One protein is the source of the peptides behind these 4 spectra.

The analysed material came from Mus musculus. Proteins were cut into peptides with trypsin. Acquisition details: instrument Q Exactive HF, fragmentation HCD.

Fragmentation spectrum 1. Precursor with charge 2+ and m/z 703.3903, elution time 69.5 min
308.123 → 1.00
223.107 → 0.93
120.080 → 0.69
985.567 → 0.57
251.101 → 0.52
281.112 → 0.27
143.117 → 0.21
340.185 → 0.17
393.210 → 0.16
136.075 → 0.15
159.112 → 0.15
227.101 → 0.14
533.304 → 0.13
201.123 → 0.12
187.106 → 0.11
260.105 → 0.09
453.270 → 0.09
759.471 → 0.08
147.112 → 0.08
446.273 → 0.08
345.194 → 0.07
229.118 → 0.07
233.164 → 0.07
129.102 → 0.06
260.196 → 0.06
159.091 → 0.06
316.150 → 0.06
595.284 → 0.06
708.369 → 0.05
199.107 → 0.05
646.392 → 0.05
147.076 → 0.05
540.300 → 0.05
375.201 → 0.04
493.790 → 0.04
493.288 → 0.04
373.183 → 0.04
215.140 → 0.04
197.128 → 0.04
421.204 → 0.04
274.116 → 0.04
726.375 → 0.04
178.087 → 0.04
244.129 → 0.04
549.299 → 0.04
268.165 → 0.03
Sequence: SYGIPELLSWLK
Certainty: near certain
Competing matches: none in contention
Assignments:
129.102: y1-H2O
136.075: Y immonium
147.112: y1
159.091: W immonium
199.107: int(PE-CO)
201.123: int(LS)
223.107: a2
227.101: int(PE)
251.101: b2
260.196: y2
268.165: int(GIP)
274.116: int(SW)
308.123: b3
340.185: int(IPE)
393.210: a4
421.204: b4
446.273: y3
453.270: int(IPEL)
493.288: y8(2+)
493.790: y8(2+) iso1
533.304: y4
540.300: int(PELLS)
646.392: y5
726.375: int(PELLSW)
759.471: y6
985.567: y8

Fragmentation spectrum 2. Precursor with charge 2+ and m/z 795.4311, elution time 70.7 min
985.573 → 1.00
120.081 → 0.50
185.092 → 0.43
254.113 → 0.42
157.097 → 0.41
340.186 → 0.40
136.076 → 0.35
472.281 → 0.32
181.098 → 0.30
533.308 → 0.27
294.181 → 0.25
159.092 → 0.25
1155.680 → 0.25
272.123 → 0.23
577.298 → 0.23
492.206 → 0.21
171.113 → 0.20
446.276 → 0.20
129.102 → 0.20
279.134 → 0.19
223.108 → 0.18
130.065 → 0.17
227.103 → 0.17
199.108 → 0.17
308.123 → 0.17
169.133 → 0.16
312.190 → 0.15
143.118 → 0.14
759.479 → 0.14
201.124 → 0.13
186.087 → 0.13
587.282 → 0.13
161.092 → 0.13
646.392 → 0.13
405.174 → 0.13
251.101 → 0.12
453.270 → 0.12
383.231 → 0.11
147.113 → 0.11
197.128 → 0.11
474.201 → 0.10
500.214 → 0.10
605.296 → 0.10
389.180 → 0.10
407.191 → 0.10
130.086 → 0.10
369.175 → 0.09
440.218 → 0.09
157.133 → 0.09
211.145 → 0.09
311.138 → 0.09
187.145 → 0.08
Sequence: SPSYGIPELLSWLK
Certainty: near certain
Competing matches: none in contention
Assignments:
129.102: y1-H2O
130.086: y1-NH3
136.076: Y immonium
143.118: int(GI-CO)
147.113: y1
157.097: a2
159.092: W immonium
171.113: int(GI)
185.092: b2
199.108: int(PE-CO)
201.124: int(LS)
211.145: int(IP)
223.108: int(SY-CO)
227.103: int(PE)
251.101: int(SY)
254.113: b3-H2O
272.123: b3
308.123: int(SYG)
340.186: int(IPE)
405.174: int(PSYG)
446.276: y3
453.270: int(IPEL)
474.201: b5-H2O
492.206: b5
533.308: y4
577.298: a6
587.282: b6-H2O
605.296: b6
646.392: y5
759.479: y6
985.573: y8
1155.680: y10

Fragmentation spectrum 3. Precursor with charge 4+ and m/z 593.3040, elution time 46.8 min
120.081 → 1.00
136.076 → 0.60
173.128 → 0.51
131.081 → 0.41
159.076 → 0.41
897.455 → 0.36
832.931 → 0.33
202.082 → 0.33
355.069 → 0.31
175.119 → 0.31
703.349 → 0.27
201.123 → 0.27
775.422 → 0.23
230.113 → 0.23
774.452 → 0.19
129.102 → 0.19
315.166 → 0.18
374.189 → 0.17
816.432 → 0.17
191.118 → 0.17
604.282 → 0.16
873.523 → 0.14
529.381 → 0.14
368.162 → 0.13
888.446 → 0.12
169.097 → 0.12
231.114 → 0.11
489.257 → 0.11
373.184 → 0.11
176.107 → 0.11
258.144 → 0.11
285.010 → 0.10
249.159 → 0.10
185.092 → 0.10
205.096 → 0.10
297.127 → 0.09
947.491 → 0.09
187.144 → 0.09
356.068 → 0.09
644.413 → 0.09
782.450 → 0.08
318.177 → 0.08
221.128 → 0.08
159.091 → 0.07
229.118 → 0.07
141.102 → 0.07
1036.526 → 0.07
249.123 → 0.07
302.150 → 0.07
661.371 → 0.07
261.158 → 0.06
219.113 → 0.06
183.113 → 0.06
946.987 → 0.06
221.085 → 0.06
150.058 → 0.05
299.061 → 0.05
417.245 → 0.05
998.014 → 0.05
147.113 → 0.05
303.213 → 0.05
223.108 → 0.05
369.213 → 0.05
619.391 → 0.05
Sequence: SAAFTVEN[Deamidated]GSTIRFEDDLIKR
Certainty: very likely
Competing matches: none in contention
Assignments:
120.081: F immonium
131.081: a2
159.076: b2
175.119: y1
230.113: b3
303.213: y2
529.381: y4
644.413: y5
775.422: y13(2+)
832.931: y14(2+)
888.446: y15-H2O(2+)
897.455: y15(2+)
946.987: y16(2+)
947.491: y16(2+) iso1

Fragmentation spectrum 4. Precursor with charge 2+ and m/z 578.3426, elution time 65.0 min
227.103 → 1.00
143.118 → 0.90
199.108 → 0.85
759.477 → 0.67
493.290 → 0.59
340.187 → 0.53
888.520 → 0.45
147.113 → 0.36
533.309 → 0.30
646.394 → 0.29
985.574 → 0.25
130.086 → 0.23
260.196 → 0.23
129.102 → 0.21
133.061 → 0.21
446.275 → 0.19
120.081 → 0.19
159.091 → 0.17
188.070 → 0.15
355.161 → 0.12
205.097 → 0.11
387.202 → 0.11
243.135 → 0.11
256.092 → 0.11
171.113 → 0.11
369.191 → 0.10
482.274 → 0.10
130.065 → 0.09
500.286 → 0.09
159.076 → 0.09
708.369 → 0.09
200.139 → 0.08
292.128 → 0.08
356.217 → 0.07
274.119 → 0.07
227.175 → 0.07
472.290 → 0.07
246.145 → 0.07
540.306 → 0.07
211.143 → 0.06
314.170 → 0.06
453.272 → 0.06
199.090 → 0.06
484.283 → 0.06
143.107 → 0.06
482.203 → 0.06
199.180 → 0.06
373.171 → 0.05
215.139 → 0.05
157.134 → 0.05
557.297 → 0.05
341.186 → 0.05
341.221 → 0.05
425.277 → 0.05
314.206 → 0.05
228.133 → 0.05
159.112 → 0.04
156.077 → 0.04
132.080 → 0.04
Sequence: GIPELLSWLK
Certainty: near certain
Competing matches: none in contention
Assignments:
129.102: y1-H2O
130.086: y1-NH3
143.118: a2
147.113: y1
159.091: W immonium
171.113: b2
199.108: int(PE-CO)
199.180: int(LL-CO)
211.143: int(IP)
215.139: int(EL-CO)
227.103: int(PE)
227.175: int(LL)
243.135: int(EL)
260.196: y2
274.119: int(SW)
314.206: int(LLS)
340.187: int(IPE)
356.217: int(ELL)
369.191: int(LSW-H2O)
387.202: int(LSW)
446.275: y3
453.272: int(IPEL)
484.283: y8-H2O(2+)
493.290: y8(2+)
500.286: int(LLSW)
533.309: y4
540.306: int(PELLS)
646.394: y5
759.477: y6
888.520: y7
985.574: y8

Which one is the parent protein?
Kynurenine/alpha-aminoadipate aminotransferase, mitochondrial (Aadat, Q9WVM8).

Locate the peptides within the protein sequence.
SAAFTVENGSTIRFEDDLIKR (50-70), SPSYGIPELLSWLK (75-88), SYGIPELLSWLK (77-88), GIPELLSWLK (79-88).

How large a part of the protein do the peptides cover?
The protein has 425 residues and they cover 35 of them (8%).